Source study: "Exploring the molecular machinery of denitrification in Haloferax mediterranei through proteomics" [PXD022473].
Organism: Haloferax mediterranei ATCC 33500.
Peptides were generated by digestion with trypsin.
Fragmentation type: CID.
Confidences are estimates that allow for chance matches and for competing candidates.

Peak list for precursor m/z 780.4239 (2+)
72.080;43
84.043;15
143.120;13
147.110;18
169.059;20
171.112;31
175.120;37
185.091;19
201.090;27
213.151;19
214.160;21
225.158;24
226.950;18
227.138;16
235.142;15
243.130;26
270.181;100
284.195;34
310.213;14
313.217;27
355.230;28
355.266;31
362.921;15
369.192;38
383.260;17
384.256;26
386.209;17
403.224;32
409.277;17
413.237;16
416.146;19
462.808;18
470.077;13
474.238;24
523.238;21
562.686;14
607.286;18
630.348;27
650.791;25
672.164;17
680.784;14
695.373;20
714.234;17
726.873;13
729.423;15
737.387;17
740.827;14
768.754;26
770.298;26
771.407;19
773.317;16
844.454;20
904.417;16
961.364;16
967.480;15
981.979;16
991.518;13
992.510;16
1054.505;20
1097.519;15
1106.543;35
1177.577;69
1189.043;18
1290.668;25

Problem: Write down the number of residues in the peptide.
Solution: A total of 14 residues.

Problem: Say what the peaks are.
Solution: b3+ at 270.181, y10+ at 1177.577, Imm-V at 72.080, y1+ at 175.120, y9+ at 1106.543, int(AVL) at 284.195, y3+ at 403.224, b2+ at 171.112, a4+ at 355.266, int(AVLA) at 355.230, y5+ at 630.348, y11+ at 1290.668, y12++ at 695.373, y7+ at 844.454, parent-H2O++ at 771.407, y3-NH3+ at 386.209, b4+ at 383.260, y6+ at 729.423, Imm-E-H2O at 84.043, y8+ at 991.518, a2+ at 143.120

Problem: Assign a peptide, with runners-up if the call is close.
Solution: VAVLADFDVLNEVR (confidence 99%)

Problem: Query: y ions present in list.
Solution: y1, y3, y5, y6, y7, y8, y9, y10, y11 and y12.